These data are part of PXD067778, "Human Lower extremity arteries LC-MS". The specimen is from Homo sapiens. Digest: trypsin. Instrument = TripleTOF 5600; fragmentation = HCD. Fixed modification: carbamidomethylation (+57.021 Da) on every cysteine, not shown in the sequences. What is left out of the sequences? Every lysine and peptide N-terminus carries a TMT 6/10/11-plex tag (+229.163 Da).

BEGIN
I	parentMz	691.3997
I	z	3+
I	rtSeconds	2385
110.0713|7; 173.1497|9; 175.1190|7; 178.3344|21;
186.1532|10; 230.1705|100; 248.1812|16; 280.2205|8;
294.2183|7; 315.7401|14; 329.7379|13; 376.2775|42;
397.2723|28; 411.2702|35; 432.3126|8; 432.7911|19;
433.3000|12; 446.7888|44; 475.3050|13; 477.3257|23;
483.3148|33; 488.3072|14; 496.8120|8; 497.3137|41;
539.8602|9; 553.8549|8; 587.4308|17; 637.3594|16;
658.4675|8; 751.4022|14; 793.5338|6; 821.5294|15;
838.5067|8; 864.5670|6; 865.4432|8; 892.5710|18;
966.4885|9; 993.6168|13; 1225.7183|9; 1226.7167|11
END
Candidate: KAYATITNNCTK, firm
Modifications: only the fixed ones | Molecular formula: C82[13C]12H157N20[15N]3O26S | Matched intensity: 64% | Cleavages seen: 11 of 11 | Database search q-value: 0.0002 | Species: Homo sapiens | Precursor neutral mass: 2071.177 Da
Ion assignments:
- 376.2775: y1
- 477.3257: y2
- 637.3594: y3
- 751.4022: y4
- 865.4432: y5
- 966.4885: y6
- 587.4308: b1
- 294.2183: b1^2
- 658.4675: b2
- 329.7379: b2^2
- 821.5294: b3
- 411.2702: b3^2
- 892.5710: b4
- 446.7888: b4^2
- 993.6168: b5
- 497.3137: b5^2
- 553.8549: b6^2
- 488.3072: b5-18^2
- 793.5338: a3
- 230.1705: whole tag